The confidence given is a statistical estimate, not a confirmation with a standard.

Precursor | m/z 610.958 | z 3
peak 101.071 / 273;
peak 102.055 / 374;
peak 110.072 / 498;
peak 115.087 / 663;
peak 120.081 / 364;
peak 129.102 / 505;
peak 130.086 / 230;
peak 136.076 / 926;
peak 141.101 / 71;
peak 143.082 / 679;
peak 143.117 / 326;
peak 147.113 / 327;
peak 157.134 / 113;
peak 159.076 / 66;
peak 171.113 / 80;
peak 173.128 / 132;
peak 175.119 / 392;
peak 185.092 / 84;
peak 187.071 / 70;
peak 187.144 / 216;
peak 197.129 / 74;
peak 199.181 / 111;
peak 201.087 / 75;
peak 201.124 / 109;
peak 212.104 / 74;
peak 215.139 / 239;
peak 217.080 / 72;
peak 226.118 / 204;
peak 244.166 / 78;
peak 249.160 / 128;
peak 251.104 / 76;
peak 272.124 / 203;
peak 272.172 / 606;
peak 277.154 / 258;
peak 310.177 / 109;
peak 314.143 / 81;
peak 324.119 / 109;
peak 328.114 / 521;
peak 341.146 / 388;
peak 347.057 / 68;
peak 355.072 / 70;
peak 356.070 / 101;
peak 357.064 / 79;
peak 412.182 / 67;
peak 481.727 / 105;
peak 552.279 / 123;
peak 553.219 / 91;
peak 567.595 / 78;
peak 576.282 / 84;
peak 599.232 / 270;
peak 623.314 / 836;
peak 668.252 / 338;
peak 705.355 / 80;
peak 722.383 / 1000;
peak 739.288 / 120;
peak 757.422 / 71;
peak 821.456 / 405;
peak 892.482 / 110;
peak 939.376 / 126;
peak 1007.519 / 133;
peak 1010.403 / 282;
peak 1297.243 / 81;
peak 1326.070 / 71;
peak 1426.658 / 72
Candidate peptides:
  AAEPDDPQDAVVANQYK: 99%
Modified residues: none | Molecular formula: C78H119N21O30 | Monoisotopic mass: 1829.8432 Da | Share of listed intensity explained: 66% | Backbone bonds with an ion: 11 of 16 | Source protein: Ubiquitin-conjugating enzyme E2 K (UBE2K, P61086)
Peak assignments:
147.11	y1
310.18	y2
552.28	y4
623.31	y5
722.38	y6
821.46	y7
892.48	y8
1007.52	y9
143.08	b2
272.12	b3
599.23	b6
939.38	b9
1010.40	b10
129.10	y1-18
130.09	y1-17
705.36	y6-17
115.09	a2
143.12	internal AV-28
159.08	internal DA-28
171.11	internal AV
187.07	internal DA
201.09	internal AE
226.12	internal PQ
328.11	internal PDD
341.15	internal DPQ
412.18	internal PQDA
668.25	internal PDDPQD
101.07	imm(Q)
102.06	imm(E)
136.08	imm(Y)

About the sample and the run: Taxon: Homo sapiens. Peptide fragmentation: HCD.